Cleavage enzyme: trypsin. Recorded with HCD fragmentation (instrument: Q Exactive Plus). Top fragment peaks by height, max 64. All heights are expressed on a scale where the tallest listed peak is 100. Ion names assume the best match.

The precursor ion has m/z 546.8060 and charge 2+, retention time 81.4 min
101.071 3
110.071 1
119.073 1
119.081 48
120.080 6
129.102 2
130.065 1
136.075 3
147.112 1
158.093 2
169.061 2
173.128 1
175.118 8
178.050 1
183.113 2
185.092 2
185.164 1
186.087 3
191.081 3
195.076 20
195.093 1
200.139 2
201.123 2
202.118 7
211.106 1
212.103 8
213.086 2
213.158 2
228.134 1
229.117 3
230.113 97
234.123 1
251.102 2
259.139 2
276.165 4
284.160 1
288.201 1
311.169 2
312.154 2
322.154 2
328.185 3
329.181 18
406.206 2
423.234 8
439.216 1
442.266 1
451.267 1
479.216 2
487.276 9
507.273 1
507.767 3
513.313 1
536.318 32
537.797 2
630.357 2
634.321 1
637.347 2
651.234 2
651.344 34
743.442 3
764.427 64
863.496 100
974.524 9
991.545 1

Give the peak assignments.
863.496: y7; 230.113: b2; 764.427: y6; 651.344: y5; 536.318: y4; 329.181: b3; 487.276: y8-H2O++; 974.524: y8-NH3; 423.234: y3; 212.103: b2-H2O; 175.118: y1; 202.118: a2; 120.080: imm. F; 276.165: y2; 101.071: imm. Q; 328.185: internal VLD; 229.117: internal LD; 213.086: b2-NH3; 200.139: internal QV-CO; 406.206: y3-NH3; 259.139: y2-NH3; 201.123: internal LD-CO; 312.154: b3-NH3; 158.093: y1-NH3; 537.797: precursor-H2O++; 311.169: b3-H2O; 213.158: internal VL; 991.545: y8; 228.134: internal QV; 442.266: b4; 185.164: internal VL-CO; 634.321: y5-NH3

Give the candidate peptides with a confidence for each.
TQVLDLFTR
ID confidence: 0.99

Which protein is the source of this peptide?
SAP domain-containing protein (AXG93_4324s1300, A0A176W175), residues 245 to 253.

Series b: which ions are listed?
b2, b3 and b4.

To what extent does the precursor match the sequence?
The calculated value is m/z 546.8060, and the resulting error is -0.1 ppm.